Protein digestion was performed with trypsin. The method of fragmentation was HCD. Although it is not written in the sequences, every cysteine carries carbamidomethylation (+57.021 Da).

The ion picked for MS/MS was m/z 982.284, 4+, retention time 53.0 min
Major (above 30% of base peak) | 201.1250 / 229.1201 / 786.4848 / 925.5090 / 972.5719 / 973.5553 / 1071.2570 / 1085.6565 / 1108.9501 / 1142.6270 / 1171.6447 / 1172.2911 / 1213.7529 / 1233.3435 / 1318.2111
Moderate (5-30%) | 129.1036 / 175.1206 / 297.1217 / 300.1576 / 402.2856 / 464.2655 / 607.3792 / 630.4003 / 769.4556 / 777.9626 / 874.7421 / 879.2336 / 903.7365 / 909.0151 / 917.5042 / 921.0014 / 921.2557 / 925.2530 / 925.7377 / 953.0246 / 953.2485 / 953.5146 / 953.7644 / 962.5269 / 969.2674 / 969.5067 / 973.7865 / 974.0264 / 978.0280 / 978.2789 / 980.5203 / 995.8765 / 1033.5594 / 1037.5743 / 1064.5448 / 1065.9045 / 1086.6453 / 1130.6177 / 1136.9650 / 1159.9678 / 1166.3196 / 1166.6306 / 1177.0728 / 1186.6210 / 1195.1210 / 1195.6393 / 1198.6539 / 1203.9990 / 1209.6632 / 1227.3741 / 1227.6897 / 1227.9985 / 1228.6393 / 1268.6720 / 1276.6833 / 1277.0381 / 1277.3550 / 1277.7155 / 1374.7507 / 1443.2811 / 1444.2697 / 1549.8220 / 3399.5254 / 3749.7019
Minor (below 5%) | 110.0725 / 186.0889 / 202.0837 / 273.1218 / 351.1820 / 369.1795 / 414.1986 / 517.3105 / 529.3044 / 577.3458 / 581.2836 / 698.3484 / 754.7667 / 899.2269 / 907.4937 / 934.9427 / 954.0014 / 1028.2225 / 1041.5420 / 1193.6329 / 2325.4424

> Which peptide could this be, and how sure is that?
VEANSTLLNVHIVFEGEKEFDQNVKLWGVIDVKR (very high, 99%)

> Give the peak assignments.
b2 229.1201; a2 201.1250; y8 972.5719; y32+++ 1233.3435; y27+++ 1071.2570; y22++ 1318.2111; y9 1085.6565; y29+++ 1142.6270; y28+++ 1108.9501; y7 786.4848; y30+++ 1171.6447; y32++++ iso1 925.5090; y10 1213.7529; precursor-NH3++++ iso1 978.2789; y24+++ 962.5269; y3 402.2856; y26+++ 1033.5594; y13++ 777.9626; y31+++ 1209.6632; y1 175.1206; y23++ 1374.7507; y24++ 1443.2811; y21++ 1268.6720; b3 300.1576; y7-NH3 769.4556; y19++ 1130.6177; precursor-NH3++++ 978.0280; y5 630.4003; y32++++ 925.2530; y10++ 607.3792; LNVH internal 464.2655; y15++ 909.0151; y20-NH3++ 1186.6210; AN internal 186.0889; b4 414.1986; NS internal 202.0837; y31++++ 907.4937; Imm-H 110.0725; NVH internal 351.1820; ANS internal 273.1218; y4 517.3105